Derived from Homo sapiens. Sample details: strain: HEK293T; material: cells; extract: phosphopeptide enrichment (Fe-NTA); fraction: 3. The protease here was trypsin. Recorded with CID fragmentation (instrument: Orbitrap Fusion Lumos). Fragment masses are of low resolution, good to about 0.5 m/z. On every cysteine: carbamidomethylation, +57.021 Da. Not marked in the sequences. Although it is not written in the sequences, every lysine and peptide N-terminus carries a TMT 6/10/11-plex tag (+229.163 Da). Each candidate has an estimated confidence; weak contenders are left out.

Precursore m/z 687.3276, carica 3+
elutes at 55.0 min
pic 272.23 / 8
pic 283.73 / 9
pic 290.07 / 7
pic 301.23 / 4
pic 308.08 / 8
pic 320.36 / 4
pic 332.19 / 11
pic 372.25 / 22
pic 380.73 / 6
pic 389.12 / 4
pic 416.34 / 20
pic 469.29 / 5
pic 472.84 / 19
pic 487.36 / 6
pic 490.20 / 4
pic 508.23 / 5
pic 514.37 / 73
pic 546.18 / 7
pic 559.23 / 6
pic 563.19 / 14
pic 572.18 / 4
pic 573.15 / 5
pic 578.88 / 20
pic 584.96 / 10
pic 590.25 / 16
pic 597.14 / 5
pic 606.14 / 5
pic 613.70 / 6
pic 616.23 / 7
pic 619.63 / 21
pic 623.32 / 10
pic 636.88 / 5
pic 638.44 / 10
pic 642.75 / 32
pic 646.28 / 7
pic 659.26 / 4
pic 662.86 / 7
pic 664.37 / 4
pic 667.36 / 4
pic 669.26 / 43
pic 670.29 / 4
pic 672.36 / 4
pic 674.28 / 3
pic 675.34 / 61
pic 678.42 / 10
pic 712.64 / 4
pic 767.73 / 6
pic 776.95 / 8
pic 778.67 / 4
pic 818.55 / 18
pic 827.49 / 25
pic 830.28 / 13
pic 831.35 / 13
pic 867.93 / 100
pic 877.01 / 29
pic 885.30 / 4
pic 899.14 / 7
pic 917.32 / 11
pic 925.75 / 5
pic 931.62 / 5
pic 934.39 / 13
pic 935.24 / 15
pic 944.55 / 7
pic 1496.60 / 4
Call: AAPPPPALT(ph)PDSQTVDSS
ID confidence: probable
Modifications: phosphorylation on T9
Monoisotopic mass: 2058.9714 Da
Bonds covered: 13 of 17
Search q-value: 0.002
Taxon: Homo sapiens
Measured neutral mass: 2058.961 Da
Cleavage: one end was not made by the enzyme
Order not fixed by the main ion series: P6-A7, P10-D11, S12-Q13
Fragment assignments:
867.93 → b15-H2O^2
514.37 → b9-H3PO4^2
669.26 → b11^2
877.01 → b15^2
827.49 → b14^2
372.25 → b2
416.34 → b7^2
472.84 → b8^2
818.55 → b14-H2O^2
935.24 → y9
563.19 → b9^2 or b10-H3PO4^2
831.35 → b7
934.39 → b16^2
332.19 → b5^2
917.32 → y9-H2O
283.73 → b4^2
776.95 → b13^2
308.08 → y3
944.55 → b8
290.07 → y3-H2O
767.73 → b13-H2O^2
469.29 → b3
508.23 → y5
490.20 → y5-H2O
389.12 → y4-H2O
301.23 → b1
885.30 → b16-H3PO4^2